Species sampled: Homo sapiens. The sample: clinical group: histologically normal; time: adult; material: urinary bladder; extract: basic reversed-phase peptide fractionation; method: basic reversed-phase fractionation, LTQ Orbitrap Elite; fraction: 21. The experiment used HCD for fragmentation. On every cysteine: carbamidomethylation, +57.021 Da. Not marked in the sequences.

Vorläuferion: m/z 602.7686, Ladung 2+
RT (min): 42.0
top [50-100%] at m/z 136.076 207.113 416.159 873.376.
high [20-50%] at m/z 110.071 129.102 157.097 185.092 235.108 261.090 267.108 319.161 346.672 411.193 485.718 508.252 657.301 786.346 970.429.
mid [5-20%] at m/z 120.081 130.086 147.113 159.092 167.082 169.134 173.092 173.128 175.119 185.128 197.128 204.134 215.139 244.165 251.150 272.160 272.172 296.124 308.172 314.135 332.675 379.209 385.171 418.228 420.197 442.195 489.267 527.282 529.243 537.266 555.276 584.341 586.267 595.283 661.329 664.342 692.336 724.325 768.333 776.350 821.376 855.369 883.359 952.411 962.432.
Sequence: YAPSEAGLHEM, probability 99%
Modifications: none
Precursor error: -0.3 ppm
Explained intensity: 61%
Backbone bonds with an ion: 7 of 10
Species: Homo sapiens
Residues the ladder does not order: Y1-A2, H9-M11
Fragment annotation: [(136.076, "imm Y"), (207.113, "a2"), (873.376, "y8"), (416.159, "y3"), (485.718, "y9 2+"), (970.429, "y9"), (657.301, "y6"), (786.346, "y7"), (110.071, "imm H"), (185.092, "int(PS)"), (235.108, "b2"), (261.090, "y2-H2O"), (157.097, "int(PS-CO)"), (267.108, "int(HE)"), (586.267, "y5"), (296.124, "int(PSE-H2O)"), (314.135, "int(PSE)"), (555.276, "int(PSEAGL)"), (385.171, "int(APSE)"), (855.369, "y8-H2O"), (768.333, "y7-H2O"), (167.082, "int(PS-H2O)"), (442.195, "int(PSEAG)"), (379.209, "int(AGLH)"), (308.172, "int(GLH)"), (529.243, "y4"), (952.411, "y9-H2O"), (251.150, "int(LH)")]